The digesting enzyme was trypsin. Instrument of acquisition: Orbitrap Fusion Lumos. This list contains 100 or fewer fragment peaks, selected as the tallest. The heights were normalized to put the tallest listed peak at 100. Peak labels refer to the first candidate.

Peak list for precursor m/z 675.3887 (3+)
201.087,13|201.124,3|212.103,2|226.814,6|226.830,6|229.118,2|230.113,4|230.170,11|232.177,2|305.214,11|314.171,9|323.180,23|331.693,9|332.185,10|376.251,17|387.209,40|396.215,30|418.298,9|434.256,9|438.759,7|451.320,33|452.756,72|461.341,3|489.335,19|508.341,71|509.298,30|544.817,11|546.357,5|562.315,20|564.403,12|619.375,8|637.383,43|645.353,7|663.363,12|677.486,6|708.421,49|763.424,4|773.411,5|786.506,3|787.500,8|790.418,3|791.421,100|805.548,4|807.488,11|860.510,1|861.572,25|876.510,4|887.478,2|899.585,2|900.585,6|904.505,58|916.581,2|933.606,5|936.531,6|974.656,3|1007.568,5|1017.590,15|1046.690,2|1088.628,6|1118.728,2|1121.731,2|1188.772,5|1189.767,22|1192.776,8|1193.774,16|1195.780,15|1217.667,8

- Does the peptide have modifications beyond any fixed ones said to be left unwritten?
  Yes, list a TMTpro tag on the N-terminus and a TMTpro tag on K13.

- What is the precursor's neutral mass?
  Multiplying (m/z − 1.00728) by 3 gives a neutral mass of 2023.144 Da.

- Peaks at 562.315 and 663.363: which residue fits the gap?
  Measured gap 101.048 versus residue mass 101.048: a match to threonine (T).

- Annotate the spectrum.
  451.320 y1+ | 508.341 y2+ | 637.383 y3+ | 708.421 y4+ | 807.488 y5+ | 936.531 y6+ | 1007.568 y7+ | 434.256 b1+ | 562.315 b2+ | 663.363 b3+ | 791.421 b4+ | 904.505 b5+ | 1017.590 b6+ | 1088.628 b7+ | 1217.667 b8+ | 619.375 y3-H2O+ | 645.353 b3-H2O+ | 773.411 b4-H2O+ | 887.478 b5-NH3+ | 763.424 a4+ | 876.510 a5+ | 201.087 int. AE | 201.124 int. EV-CO | 212.103 int. QT-H2O | 229.118 int. EV | 230.113 int. QT | 314.171 int. LAE | 305.214 intact tag

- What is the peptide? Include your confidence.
  (tmtpro)-EQTQILAEVAEGK(tmtpro) (99%)

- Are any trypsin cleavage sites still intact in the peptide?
  Zero.

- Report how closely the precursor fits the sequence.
  Calculated m/z: 675.3888; error: -0.2 ppm.